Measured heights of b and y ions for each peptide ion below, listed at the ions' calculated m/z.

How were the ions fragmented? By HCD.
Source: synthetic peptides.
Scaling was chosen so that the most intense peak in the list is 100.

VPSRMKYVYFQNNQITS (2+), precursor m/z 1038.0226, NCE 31
197.128 : 10 b_2
207.098 : 12 y_2
284.160 : 8 b_3
320.182 : 4 y_3
440.262 : 18 b_4
448.240 : 4 y_4
571.302 : 17 b_5
636.334 : 4 b_10++
676.326 : 4 y_6
699.397 : 60 b_6
757.385 : 22 b_12++
804.385 : 11 y_7
814.406 : 54 b_13++
862.460 : 57 b_7
878.435 : 93 b_14++
934.977 : 35 b_15++
951.453 : 8 y_8
961.529 : 100 b_8
985.501 : 14 b_16++
1124.592 : 61 b_9
1271.661 : 42 b_10
1399.719 : 33 b_11
1513.762 : 17 b_12
1627.805 : 10 b_13

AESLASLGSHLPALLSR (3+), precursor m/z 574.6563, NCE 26
201.087 : 27 b_2
288.119 : 8 b_3
328.708 : 3 y_6++
375.235 : 1 y_3
401.203 : 2 b_4
453.780 : 1 y_8++
472.240 : 1 b_5
477.238 : 1 b_10++
497.296 : 1 y_9++
525.806 : 8 y_10++
559.356 : 1 y_5
582.348 : 7 y_11++
625.864 : 26 y_12++
656.409 : 19 y_6
661.383 : 46 y_13++
717.925 : 17 y_14++
761.441 : 100 y_15++
769.493 : 3 y_7
825.962 : 4 y_16++
906.552 : 2 y_8
1050.605 : 2 y_10

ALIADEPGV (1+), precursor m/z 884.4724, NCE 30
175.108 : 11 y_2
185.128 : 26 b_2
272.160 : 100 y_3
298.213 : 34 b_3
369.250 : 12 b_4
401.203 : 10 y_4
484.277 : 15 b_5
613.319 : 12 b_6